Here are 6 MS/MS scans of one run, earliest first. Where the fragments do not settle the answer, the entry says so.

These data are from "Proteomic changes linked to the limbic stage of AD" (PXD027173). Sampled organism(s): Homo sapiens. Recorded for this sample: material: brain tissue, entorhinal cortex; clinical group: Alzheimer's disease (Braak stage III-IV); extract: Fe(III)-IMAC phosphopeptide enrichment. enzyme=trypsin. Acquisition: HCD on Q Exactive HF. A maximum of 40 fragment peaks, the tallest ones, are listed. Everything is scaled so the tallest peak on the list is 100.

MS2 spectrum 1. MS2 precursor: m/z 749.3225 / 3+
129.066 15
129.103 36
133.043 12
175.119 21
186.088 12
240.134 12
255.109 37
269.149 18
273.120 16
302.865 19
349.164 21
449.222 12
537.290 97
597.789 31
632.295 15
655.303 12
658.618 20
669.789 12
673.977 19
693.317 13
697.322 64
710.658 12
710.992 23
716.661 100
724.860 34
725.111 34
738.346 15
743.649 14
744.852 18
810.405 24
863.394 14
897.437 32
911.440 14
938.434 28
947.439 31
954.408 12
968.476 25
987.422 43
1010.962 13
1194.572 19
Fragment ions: y1+ +R at 175.119; y4+ +PQH at 537.290; y4++ at 269.149; y5+ +C[Carbamidomethyl] at 697.322; y5++ at 349.164; y6+ +L at 810.405; y7+ +S at 897.437; y7++ at 449.222; y8+ +A at 968.476; y10+ +PE at 1194.572; y10++ at 597.789; y13++ +HGS at 738.346; y17++ at 987.422; b2+ +AG at 129.066; b3+ +G at 186.088; b4+ +S at 273.120; y11-H2O++ at 632.295; y17-H3PO4++ at 938.434; b4-H2O+ at 255.109; b11-H3PO4+ at 954.408; b15-H3PO4++ at 669.789; prec-H3PO4+++ at 716.661; prec-NH3+++ at 743.649; C(cam) immonium at 133.043
Top candidate: AGGSPAS[Phospho]YHGSPEASLC[Carbamidomethyl]PQHR (uncertain) or AGGS[Phospho]PASYHGSPEASLC[Carbamidomethyl]PQHR (uncertain) or AGGSPASYHGS[Phospho]PEASLC[Carbamidomethyl]PQHR (outside chance)
The doubt is over which residue is modified.
From protein: Epsin-2 (EPN2, O95208)
Protein's organism: Homo sapiens

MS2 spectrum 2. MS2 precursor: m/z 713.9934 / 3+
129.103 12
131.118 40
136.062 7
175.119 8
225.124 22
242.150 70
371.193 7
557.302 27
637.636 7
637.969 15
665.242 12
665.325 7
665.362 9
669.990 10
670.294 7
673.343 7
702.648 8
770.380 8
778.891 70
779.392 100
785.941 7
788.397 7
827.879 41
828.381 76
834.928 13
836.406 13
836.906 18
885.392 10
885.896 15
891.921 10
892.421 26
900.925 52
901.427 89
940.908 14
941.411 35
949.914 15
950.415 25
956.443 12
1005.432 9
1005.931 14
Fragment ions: y1+ +R at 175.119; y9++ at 557.302; y13++ at 827.879; y14++ +D at 885.392; y15++ +E at 949.914; b2+ +LQ at 242.150; b3+ +E at 371.193; y11-H3PO4++ at 673.343; y13-H3PO4++ at 778.891; y14-H3PO4++ at 836.406; y15-H3PO4++ at 900.925; y15-H2O++ at 940.908; y16-NH3++ at 1005.432; b2-NH3+ at 225.124; y13-H3PO4++ 13C at 779.392; y13++ 13C at 828.381; y14-H3PO4++ 13C at 836.906; y14++ 13C at 885.896; y15-H3PO4++ 13C at 901.427; y15++ 13C at 950.415; y16-NH3++ 13C at 1005.931
Top candidate: LQEDPNYS[Phospho]PQRFPNAQR (probable)
Explained intensity: 73%
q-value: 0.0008
From protein: Large proline-rich protein BAG6 (BAG6, P46379)
Protein's organism: Homo sapiens

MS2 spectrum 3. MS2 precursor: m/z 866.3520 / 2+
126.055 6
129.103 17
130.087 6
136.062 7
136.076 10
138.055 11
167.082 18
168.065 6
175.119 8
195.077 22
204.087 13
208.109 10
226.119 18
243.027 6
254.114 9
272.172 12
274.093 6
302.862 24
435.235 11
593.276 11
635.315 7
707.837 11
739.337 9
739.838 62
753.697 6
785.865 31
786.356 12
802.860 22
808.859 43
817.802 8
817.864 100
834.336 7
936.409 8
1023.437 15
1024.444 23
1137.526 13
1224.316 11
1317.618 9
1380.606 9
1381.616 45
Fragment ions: y1+ +R at 175.119; y2+ +P at 272.172; y3+ +Y at 435.235; y5+ +AE at 635.315; y8+ +ADD at 936.409; y9+ +S at 1023.437; y12+ +PM[Oxidation]L at 1380.606; y13++ +P at 739.337; b3-H3PO4+ at 254.114; Y immonium at 136.076
Top candidate: SS[Phospho]PPM[Oxidation]LSADDAEYPR (uncertain) or S[Phospho]SPPM[Oxidation]LSADDAEYPR (outside chance)
The doubt is over which residue is modified.
From protein: SRC kinase signaling inhibitor 1 (SRCIN1, Q9C0H9)
Protein's organism: Homo sapiens

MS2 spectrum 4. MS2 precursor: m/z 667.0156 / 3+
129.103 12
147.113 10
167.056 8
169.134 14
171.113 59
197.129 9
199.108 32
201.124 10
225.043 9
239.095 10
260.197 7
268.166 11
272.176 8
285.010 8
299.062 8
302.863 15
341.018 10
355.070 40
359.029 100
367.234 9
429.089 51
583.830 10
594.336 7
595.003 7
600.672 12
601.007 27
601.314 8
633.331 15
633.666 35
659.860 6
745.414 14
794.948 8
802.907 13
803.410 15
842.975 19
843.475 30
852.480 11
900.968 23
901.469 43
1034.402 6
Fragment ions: y1+ +K at 147.113; y2+ +L at 260.197; y11++ at 583.830; y15++ at 802.907; y17++ +PV at 900.968; y18+++ +P at 633.331; b2+ +TP at 199.108; y1-H2O+ at 129.103; y4-NH3++ at 201.124; a2+ at 171.113; a3+ at 268.166; int(PVAV) at 367.234; y15++ 13C at 803.410; y17++ 13C at 901.469
Top candidate: TPPVAVTS[Phospho]PITHTAQSALK (favoured) or TPPVAVT[Phospho]SPITHTAQSALK (outside chance) or TPPVAVTSPITHTAQS[Phospho]ALK (outside chance)
The doubt is over which residue is modified.
From protein: Neuron navigator 1 (NAV1, Q8NEY1)
Protein's organism: Homo sapiens

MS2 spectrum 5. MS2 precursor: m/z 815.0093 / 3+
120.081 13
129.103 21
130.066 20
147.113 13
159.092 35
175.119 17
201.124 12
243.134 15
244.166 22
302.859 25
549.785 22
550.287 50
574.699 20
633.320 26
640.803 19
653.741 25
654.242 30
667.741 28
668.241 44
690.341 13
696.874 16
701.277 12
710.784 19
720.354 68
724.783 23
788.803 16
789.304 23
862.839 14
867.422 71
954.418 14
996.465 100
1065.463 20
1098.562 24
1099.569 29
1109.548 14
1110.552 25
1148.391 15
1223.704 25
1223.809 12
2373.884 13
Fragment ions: y1+ +R at 175.119; y5+ at 633.320; y6+ +S at 720.354; y7+ +F at 867.422; y8+ +E at 996.465; y9+ +I at 1109.548; b10+ at 1148.391; b10++ at 574.699; b11++ +W at 667.741; b13++ +IE at 788.803; int(IE) at 243.134; F immonium at 120.081; W immonium at 159.092; b11++ 13C at 668.241; b13++ 13C at 789.304
Top candidate: SDKGHS[Phospho]PEDDWIEFSSEEIR (favoured) or S[Phospho]DKGHSPEDDWIEFSSEEIR (outside chance)
The doubt is over which residue is modified.
From protein: Ankyrin-3 (ANK3, Q12955)
Protein's organism: Homo sapiens

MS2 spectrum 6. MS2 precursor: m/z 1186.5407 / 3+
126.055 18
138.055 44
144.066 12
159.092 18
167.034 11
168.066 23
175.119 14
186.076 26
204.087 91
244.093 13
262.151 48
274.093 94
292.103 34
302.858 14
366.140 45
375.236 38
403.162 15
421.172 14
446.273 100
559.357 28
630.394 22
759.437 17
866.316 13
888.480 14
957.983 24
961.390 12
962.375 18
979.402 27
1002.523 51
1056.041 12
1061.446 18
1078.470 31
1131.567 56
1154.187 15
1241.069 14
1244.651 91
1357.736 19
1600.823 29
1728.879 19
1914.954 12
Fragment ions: y1+ +R at 175.119; y2+ +S at 262.151; y3+ +L at 375.236; y4+ +A at 446.273; y5+ +I at 559.357; y6+ +A at 630.394; y7+ +E at 759.437; y8+ +E at 888.480; y9+ +N at 1002.523; y10+ +E at 1131.567; y11+ +L at 1244.651; y12+ +I at 1357.736; y14+ +DQ at 1600.823; y15+ +Q at 1728.879; y16+ +W at 1914.954; y16++ at 957.983; y18++ +PV at 1056.041; b3+ +EYQ at 421.172; b7+ at 866.316; b8+ +I at 979.402; b9+ +V at 1078.470; b3-H2O+ at 403.162; b8-H2O+ at 961.390; b8-NH3+ at 962.375; b9-NH3+ at 1061.446; int(EN) at 244.093; W immonium at 159.092
Top candidate: EYQENSDIVSDS[Phospho]PVWQDQILENEEAIALSR (probable) or EYQENSDIVS[Phospho]DSPVWQDQILENEEAIALSR (outside chance)
The doubt is over which residue is modified.
Explained intensity: 64%
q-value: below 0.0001
From protein: Rab proteins geranylgeranyltransferase component A 1 (CHM, P24386)
Protein's organism: Homo sapiens